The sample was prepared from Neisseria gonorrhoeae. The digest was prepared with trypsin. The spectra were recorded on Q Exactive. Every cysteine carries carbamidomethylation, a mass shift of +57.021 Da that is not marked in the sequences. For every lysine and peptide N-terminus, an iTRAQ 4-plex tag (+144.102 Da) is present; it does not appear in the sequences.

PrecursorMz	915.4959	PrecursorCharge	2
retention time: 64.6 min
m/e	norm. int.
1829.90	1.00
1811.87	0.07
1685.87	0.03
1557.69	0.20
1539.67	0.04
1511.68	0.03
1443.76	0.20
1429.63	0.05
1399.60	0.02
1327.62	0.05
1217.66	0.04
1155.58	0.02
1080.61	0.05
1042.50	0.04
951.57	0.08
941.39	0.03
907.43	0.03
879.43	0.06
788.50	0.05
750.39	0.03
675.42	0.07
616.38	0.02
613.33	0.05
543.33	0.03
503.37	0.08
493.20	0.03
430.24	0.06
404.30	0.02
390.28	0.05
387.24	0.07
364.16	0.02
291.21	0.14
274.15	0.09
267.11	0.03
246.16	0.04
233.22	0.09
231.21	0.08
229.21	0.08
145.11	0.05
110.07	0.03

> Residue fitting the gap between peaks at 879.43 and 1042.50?
Taking the difference yields 163.07, in agreement with tyrosine (Y), residue mass 163.06.

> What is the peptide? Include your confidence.
1. ELPEHEYLGDLVK - 0.99

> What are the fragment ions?
291.21: y1 +K | 390.28: y2 +V | 503.37: y3 +L | 675.42: y5 +GD | 788.50: y6 +L | 951.57: y7 +Y | 1080.61: y8 +E | 1217.66: y9 +H | 1443.76: y11 +PE | 274.15: b1 +E | 387.24: b2 +L | 613.33: b4 +PE | 750.39: b5 +H | 879.43: b6 +E | 1042.50: b7 +Y | 1155.58: b8 +L | 1327.62: b10 +GD | 246.16: a1 | 364.16: internal PEH | 493.20: internal PEHE | 110.07: immonium H | 145.11: intact tag

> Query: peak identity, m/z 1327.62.
For m/z 1327.62, the assignment is b10: the first 10 residues (ELPEHEYLGD), charge 1+.

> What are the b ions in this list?
b1, b2, b4, b5, b6, b7, b8 and b10.

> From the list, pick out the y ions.
y1, y2, y3, y5, y6, y7, y8, y9 and y11.

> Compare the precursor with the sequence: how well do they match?
Calculated m/z 915.4980 implies an error of -2.3 ppm.